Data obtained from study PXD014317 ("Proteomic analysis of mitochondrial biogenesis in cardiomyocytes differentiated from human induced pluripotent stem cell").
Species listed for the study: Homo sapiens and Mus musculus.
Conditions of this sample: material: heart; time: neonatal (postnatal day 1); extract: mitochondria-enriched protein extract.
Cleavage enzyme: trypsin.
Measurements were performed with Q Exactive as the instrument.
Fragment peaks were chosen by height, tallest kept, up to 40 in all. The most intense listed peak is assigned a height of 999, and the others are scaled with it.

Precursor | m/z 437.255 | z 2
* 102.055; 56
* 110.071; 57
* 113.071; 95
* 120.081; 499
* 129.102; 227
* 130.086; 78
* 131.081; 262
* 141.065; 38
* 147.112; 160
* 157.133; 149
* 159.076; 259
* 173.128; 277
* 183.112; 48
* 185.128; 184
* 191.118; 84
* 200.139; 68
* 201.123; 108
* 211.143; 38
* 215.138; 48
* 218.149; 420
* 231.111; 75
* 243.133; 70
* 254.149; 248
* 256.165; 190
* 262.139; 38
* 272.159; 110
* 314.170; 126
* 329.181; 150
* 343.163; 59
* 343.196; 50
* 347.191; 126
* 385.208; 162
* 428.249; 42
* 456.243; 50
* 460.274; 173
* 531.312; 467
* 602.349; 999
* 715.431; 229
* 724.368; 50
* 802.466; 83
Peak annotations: y1 at 147.112; y2 at 218.149; y3 at 347.191; y4 at 460.274; y5 at 531.312; y6 at 602.349; y7 at 715.431; y8 at 802.466; b2 at 159.076; b3 at 272.159; b4 at 343.196; y1-H2O at 129.102; y1-NH3 at 130.086; y2-H2O at 200.139; y2-NH3 at 201.123; y3-H2O at 329.181; b2-H2O at 141.065; b3-H2O at 254.149; a2 at 131.081; precursor-H2O^2+ at 428.249; int. IA-CO at 157.133; int. IA at 185.128; int. LE-CO at 215.138; int. LE at 243.133; int. IAA at 256.165; int. ALE at 314.170; int. AALE at 385.208; immonium E at 102.055
Rank 1: ASIAALEAK
Probability: 99%
Competing matches: none
Chemical formula: C38H68N10O13; Calculated monoisotopic mass: 872.4967 Da; Share of listed intensity explained: 79%; Backbone bonds with an ion: 8 of 8; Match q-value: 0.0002; Measured neutral mass: 872.495 Da; Residues whose order the peaks leave open: none